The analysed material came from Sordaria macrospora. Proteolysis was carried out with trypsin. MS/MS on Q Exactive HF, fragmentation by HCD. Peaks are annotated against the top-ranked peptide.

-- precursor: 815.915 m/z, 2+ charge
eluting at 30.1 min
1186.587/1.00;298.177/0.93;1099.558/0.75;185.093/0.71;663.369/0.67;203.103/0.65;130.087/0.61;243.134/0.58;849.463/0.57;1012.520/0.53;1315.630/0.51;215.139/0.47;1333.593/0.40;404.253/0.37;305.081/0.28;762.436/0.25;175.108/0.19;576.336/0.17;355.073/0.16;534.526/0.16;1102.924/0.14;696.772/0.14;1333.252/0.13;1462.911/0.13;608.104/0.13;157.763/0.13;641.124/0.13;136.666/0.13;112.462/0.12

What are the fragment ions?
1186.59 (y12+) | 298.18 (b3-H2O+) | 1099.56 (y11+) | 185.09 (b2-H2O+) | 663.37 (y7+) | 203.10 (b2+) | 130.09 (y1-NH3+) | 243.13 (int. LE) | 849.46 (y9+) | 1012.52 (y10+) | 1315.63 (y13+) | 215.14 (int. TL) | 404.25 (y4+) | 762.44 (y8+) | 175.11 (a2+) | 576.34 (y6+)

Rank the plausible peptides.
TTLESSYSVSTASGIK
Certainty: 99%
Not ruled out: none close

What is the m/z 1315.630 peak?
m/z 1315.630, ion y13+, the last 13 residues (ESSYSVSTASGIK), charge 1+.

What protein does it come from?
Presequence protease, mitochondrial (SMACR_03974, A0A8S9A2H5), residues 808 to 823.

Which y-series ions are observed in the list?
y4, y6, y7, y8, y9, y10, y11, y12 and y13.

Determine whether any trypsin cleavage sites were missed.
None were missed.